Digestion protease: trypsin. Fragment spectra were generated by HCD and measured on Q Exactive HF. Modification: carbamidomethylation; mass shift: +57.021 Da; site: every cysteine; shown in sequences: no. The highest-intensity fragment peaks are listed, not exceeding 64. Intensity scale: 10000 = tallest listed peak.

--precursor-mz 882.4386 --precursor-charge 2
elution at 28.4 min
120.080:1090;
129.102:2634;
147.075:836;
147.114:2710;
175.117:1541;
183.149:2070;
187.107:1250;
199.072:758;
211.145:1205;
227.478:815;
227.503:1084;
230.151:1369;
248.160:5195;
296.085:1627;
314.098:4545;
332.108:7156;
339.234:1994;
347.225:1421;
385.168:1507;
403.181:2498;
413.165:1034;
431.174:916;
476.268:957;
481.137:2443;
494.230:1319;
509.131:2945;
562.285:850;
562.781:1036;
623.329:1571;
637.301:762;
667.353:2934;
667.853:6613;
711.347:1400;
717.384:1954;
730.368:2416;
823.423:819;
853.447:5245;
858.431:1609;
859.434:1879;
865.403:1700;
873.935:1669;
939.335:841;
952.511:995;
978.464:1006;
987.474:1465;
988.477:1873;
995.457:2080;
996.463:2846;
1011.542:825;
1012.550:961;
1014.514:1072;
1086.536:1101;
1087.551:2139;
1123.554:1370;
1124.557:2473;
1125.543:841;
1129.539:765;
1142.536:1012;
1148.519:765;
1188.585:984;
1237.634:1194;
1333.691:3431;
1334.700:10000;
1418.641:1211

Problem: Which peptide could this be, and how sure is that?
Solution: ESDVPLKNEEFEVTK
Match confidence: confident, 99%

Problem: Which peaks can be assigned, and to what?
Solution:
* 147.114 = y1
* 248.160 = y2
* 347.225 = y3
* 476.268 = y4
* 623.329 = y5
* 995.457 = y8
* 1123.554 = y9
* 562.285 = y9 2+
* 1333.691 = y11
* 667.353 = y11 2+
* 332.108 = b3
* 431.174 = b4
* 129.102 = y1-H2O
* 230.151 = y2-H2O
* 199.072 = b2-H2O
* 314.098 = b3-H2O
* 413.165 = b4-H2O
* 403.181 = a4
* 873.935 = prec-NH3 2+
* 339.234 = int. PLK
* 120.080 = Imm-F

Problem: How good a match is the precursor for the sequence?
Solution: Theoretical m/z 882.4385; mass error +0.1 ppm.

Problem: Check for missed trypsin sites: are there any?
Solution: Yes, 1; the enzyme did not cut after K7.